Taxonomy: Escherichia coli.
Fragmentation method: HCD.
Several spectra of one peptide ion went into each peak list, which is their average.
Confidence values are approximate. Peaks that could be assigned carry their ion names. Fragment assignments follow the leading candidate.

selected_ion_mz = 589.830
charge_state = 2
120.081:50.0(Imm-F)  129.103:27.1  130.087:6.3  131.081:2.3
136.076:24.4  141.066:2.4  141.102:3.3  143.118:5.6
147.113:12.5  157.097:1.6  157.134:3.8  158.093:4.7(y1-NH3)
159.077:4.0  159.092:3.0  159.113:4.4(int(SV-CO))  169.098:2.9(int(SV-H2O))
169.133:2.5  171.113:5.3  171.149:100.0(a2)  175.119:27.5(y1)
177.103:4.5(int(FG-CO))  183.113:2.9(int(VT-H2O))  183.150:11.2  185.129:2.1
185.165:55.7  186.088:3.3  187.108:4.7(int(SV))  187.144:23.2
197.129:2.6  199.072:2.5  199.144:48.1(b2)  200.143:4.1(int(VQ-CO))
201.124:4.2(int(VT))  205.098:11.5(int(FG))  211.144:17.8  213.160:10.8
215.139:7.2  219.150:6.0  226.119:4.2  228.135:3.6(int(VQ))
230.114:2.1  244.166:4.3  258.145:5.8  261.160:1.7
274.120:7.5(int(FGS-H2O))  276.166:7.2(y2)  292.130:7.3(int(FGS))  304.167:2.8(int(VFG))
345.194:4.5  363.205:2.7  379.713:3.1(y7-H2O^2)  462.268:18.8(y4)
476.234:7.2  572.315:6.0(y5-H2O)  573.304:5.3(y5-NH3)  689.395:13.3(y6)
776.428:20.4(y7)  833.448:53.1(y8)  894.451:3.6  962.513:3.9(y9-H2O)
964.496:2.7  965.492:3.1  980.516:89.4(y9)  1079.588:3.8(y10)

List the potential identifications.
  VVFGSVQSVTR (secure)